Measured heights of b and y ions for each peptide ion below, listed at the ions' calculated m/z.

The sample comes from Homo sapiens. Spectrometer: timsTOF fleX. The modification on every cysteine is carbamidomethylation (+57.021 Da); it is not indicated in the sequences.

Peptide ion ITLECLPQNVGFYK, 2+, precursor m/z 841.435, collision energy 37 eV
1225.62 : 719 b11
1065.57 : 551 y9
955.49 : 382 b8
952.49 : 1000 y8
827.43 : 449 b7

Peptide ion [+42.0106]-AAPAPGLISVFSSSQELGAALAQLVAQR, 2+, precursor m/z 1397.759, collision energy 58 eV
1097.64 : 911 y11
1066.59 : 1000 b11
1040.62 : 536 y10
969.58 : 893 y9
919.52 : 393 b10
898.55 : 250 y8
820.46 : 857 b9
785.46 : 214 y7
733.42 : 179 b8

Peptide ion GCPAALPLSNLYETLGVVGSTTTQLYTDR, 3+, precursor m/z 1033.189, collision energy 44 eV
1392.23 : 735 y26^2+
1356.71 : 120 y25^2+
1242.60 : 361 y11
1159.58 : 807 y21^2+
1098.54 : 675 y9
1094.57 : 277 b11
997.49 : 1000 y8
981.48 : 120 b10
896.45 : 590 y7
867.44 : 133 b9
795.40 : 518 y6
667.34 : 530 y5
570.27 : 277 b6

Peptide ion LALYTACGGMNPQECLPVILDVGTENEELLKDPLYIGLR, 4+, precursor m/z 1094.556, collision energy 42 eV
1429.84 : 309 y12
1300.80 : 593 y11
1250.19 : 889 y22^2+
1152.52 : 617 b11
1144.11 : 136 y20^2+
1087.57 : 358 y19^2+
1038.47 : 296 b10
1030.06 : 790 y18^2+
980.52 : 901 y17^2+
952.01 : 1000 y16^2+
946.54 : 617 y8
907.43 : 593 b9
850.41 : 444 b8
836.97 : 136 y14^2+
831.51 : 148 y7
633.36 : 395 b6
311.19 : 123 y5^2+

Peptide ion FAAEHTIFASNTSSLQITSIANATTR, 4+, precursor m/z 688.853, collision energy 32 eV
1189.56 : 121 b11
1075.52 : 364 b10
1047.58 : 1000 y10
988.49 : 576 b9
934.50 : 626 y9
917.45 : 535 b8
833.45 : 495 y8
789.38 : 101 b15^2+
770.38 : 606 b7

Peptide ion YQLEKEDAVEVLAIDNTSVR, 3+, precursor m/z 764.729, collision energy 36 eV
1216.65 : 312 y11
1205.57 : 443 b10
1087.61 : 697 y10
1076.53 : 246 b9
1001.03 : 213 y18^2+
988.54 : 582 y9
977.46 : 1000 b8
966.48 : 205 b17^2+
944.49 : 82 y17^2+
906.42 : 541 b7
879.97 : 303 y16^2+
875.46 : 647 y8
804.42 : 287 y7

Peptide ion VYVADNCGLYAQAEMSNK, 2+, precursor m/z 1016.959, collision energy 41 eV
1041.47 : 687 y9
992.45 : 224 b9
879.37 : 687 b8
878.40 : 702 y8
822.35 : 1000 b7
807.37 : 164 y7
679.31 : 880 y6

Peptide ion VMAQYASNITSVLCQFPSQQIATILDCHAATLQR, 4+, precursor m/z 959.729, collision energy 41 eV
1286.14 : 194 y22^2+
1229.60 : 269 y21^2+
1166.55 : 229 b11
1149.59 : 86 y20^2+
1085.56 : 1000 y19^2+
1079.52 : 86 b10
1071.50 : 158 y9
1012.02 : 821 y18^2+
978.47 : 709 b9
963.50 : 233 y17^2+
956.47 : 211 y8
919.98 : 373 y16^2+
865.39 : 133 b8
855.95 : 172 y15^2+
796.44 : 50 y7
735.38 : 36 y13^2+
303.18 : 97 y2

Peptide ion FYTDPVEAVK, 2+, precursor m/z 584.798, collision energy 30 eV
1021.52 : 329 y9
923.41 : 548 b8
858.46 : 534 y8
852.38 : 137 b7
757.41 : 1000 y7

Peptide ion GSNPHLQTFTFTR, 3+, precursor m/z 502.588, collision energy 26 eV
1013.54 : 1000 y8
982.47 : 607 b9
900.46 : 329 y7
835.41 : 506 b8
772.40 : 747 y6
493.22 : 139 b5

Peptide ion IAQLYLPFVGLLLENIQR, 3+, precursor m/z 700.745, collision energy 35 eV
1102.63 : 137 b10
1055.62 : 397 y9
1045.61 : 438 b9
998.60 : 521 y8
958.55 : 863 y16^2+
946.54 : 329 b8
885.52 : 1000 y7

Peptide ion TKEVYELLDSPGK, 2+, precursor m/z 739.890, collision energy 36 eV
1178.59 : 442 b10
1120.59 : 865 y10
1091.56 : 711 b9
1021.52 : 789 y9
976.53 : 1000 b8
863.45 : 769 b7
858.46 : 692 y8